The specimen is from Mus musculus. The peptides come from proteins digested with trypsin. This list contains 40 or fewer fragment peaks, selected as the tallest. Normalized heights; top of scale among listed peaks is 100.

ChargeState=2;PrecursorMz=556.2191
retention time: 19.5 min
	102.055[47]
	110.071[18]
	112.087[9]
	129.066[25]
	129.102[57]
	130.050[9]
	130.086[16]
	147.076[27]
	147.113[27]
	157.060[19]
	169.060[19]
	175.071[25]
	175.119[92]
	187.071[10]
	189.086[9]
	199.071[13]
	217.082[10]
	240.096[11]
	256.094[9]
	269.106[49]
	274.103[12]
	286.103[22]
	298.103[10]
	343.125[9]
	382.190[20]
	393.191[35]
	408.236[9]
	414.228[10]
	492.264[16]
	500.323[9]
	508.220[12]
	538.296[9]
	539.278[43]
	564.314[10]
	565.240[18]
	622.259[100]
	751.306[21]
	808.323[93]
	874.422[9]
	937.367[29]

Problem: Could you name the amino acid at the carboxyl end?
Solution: Arginine, i.e. R.

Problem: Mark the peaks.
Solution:
- y1, 175.119
- y3, 393.191
- y4, 508.220
- y5, 565.240
- y6, 622.259
- y7, 751.306
- y8, 808.323
- y9, 937.367
- b2, 175.071
- b2-H2O, 157.060
- b3-H2O, 286.103
- b4-H2O, 343.125
- a2, 147.076
- internal EG-H2O, 169.060
- internal EG, 187.071
- internal SE-CO, 189.086
- internal SE-H2O, 199.071
- internal SE, 217.082
- internal SEG-H2O, 256.094
- internal SEG, 274.103
- Imm-E, 102.055
- Imm-R-NH3, 112.087

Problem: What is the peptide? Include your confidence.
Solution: {"SSEGEGGN[+0.9840]SMR": 0.99}

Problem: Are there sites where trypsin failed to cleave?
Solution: Count: 0.

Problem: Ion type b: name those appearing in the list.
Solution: b2.

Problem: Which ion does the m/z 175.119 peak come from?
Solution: m/z: 175.119 | Ion: y1 | Description: the last residue (R), charge 1+

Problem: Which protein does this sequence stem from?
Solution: 55 kDa erythrocyte membrane protein (Mpp1, P70290), residues 5 to 15.